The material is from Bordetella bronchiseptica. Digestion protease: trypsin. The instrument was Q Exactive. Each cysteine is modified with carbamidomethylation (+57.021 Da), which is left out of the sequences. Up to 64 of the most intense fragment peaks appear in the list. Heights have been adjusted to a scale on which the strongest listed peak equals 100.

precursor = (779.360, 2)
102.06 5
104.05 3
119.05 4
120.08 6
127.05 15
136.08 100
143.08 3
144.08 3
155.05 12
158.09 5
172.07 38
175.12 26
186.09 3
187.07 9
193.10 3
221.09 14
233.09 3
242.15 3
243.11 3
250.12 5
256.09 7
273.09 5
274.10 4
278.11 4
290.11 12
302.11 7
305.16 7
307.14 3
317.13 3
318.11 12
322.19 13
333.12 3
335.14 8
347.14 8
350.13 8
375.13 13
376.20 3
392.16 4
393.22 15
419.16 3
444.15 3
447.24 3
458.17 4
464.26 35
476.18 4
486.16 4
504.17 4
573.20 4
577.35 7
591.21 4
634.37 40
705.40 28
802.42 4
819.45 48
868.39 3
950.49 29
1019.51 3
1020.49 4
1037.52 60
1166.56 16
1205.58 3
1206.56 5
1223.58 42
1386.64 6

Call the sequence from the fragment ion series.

From precursor m/z 779.360 and charge 2+, the neutral mass comes to 1556.705 Da.

y ladder (C-terminus first), start = water + proton (19.018):
y1 175.12: +156.10 = R
y2 322.19: +147.07 = F
y3 393.22: +71.03 = A
y4 464.26: +71.04 = A
y5 577.35: +113.09 = L/I
y6 634.37: +57.02 = G
y7 705.40: +71.03 = A
y8 819.45: +114.05 = N
y9 950.49: +131.04 = M
y10 1037.52: +87.03 = S
y11 1166.56: +129.04 = E
y12 1223.58: +57.02 = G
y13 1386.64: +163.06 = Y
Going from the last y ion to the whole peptide (MH+): 171.07 = a gap, perhaps G + N

b-ion series, N-terminus onward, starting at 1.007 (a proton):
b2 172.07: +171.06 = a gap, perhaps G + N
b3 335.14: +163.07 = Y
b4 392.16: +57.02 = G

Partial sequence: <171.06>YGESMNAGLAAFR. L = Leu or Ile.

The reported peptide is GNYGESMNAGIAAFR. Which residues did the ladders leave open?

171.06 = GN (calculated 171.064)
Peptide mass: 1556.704 Da (calculated).

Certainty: 0.99
Fragment annotation: 102.06 E immonium, 104.05 M immonium, 120.08 F immonium, 136.08 Y immonium, 143.08 AA internal, 144.08 a2, 155.05 b2-17, 158.09 y1-17, 172.07 b2, 175.12 y1, 186.09 NA internal, 187.07 GE internal, 193.10 YG-28 internal, 221.09 YG internal, 242.15 AGI internal, 243.11 NAG internal, 250.12 NY-28 internal, 256.09 GES-18 internal, 274.10 GES internal, 278.11 NY internal, 305.16 y2-17, 307.14 a3, 317.13 b3-18, 318.11 b3-17, 322.19 y2, 333.12 SMN internal, 335.14 b3, 350.13 YGE internal, 375.13 b4-17, 376.20 y3-17, 392.16 b4, 393.22 y3, 447.24 y4-17, 464.26 y4, 504.17 b5-17, 577.35 y5, 591.21 b6-17, 634.37 y6, 705.40 y7, 802.42 y8-17, 819.45 y8, 950.49 y9, 1019.51 y10-18, 1020.49 y10-17, 1037.52 y10, 1166.56 y11, 1205.58 y12-18, 1206.56 y12-17, 1223.58 y12, 1386.64 y13